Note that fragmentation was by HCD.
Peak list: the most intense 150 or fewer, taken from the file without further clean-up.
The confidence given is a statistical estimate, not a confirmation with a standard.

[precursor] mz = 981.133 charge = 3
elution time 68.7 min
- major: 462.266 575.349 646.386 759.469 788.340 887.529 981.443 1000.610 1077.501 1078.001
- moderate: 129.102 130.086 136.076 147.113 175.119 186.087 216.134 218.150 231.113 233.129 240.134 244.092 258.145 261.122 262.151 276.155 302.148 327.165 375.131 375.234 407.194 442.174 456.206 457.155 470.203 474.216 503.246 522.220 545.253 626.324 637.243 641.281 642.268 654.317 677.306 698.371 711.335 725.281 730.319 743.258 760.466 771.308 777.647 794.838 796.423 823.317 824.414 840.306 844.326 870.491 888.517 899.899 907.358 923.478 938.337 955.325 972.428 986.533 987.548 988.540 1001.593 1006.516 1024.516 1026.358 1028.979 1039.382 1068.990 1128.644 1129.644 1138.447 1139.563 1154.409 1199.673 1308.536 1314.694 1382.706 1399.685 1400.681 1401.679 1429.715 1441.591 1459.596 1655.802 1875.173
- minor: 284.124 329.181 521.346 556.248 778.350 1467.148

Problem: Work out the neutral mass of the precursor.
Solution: By the relation M = (m/z − 1.00728) × 3, M is 2940.377 Da.

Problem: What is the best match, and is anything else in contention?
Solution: SKEEADQPPSC(+57.02)GPEDDAQLQLALSLSR, confident

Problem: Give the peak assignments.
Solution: 175.12: y1, 216.13: b2, 262.15: y2, 284.12: int(GPE), 327.17: b3-H2O, 375.23: y3, 442.17: int(PPSC(+57.02)), 456.21: b4-H2O, 457.16: int(PEDD), 462.27: y4, 474.22: b4, 545.25: b5, 575.35: y5, 642.27: b6-H2O, 646.39: y6, 759.47: y7, 760.47: y7 13C, 771.31: b7-NH3, 788.34: b7, 887.53: y8, 907.36: b17++, 1000.61: y9

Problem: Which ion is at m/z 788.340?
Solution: Ion b7 is the peak at m/z 788.340: the first 7 residues (SKEEADQ), charge 1+.

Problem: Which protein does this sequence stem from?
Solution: Epsin-1 (EPN1, Q9Y6I3), residues 195 to 221.